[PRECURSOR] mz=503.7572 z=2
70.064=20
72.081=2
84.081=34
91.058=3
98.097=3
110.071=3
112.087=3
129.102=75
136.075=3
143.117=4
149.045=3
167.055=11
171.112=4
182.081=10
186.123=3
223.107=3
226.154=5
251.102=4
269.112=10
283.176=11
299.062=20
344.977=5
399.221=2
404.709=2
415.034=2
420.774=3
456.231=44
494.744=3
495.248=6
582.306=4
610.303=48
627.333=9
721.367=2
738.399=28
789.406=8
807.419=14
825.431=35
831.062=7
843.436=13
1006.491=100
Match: RGQNPGKSY
ID confidence: very high, 99%
Modifications: none
Formula: C42H67N15O14
Precursor error: +0.7 ppm
Explained intensity: 48%
Bond coverage: 4 of 8
Protein: Protein cordon-bleu (COBL, O75128)
Species: Homo sapiens
Precursor neutral mass: 1005.500 Da
Peak annotations:
mz,ion
70.06,imm. P
84.08,imm. K-NH3
112.09,imm. R-NH3
136.08,imm. Y
182.08,y1
186.12,int(GK)
251.10,y2-H2O
269.11,y2
283.18,int(PGK)
404.71,b8-NH3 2+
456.23,b4
582.31,a6
610.30,b6
721.37,b7-NH3
738.40,b7
807.42,b8-H2O
825.43,b8

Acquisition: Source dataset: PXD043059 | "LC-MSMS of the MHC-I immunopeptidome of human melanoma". The biological material was derived from Homo sapiens. Sample details: extract: MHC class I immunoprecipitated peptides. No protease was added before measurement. The experiment used orbitrap as its mass spectrometer.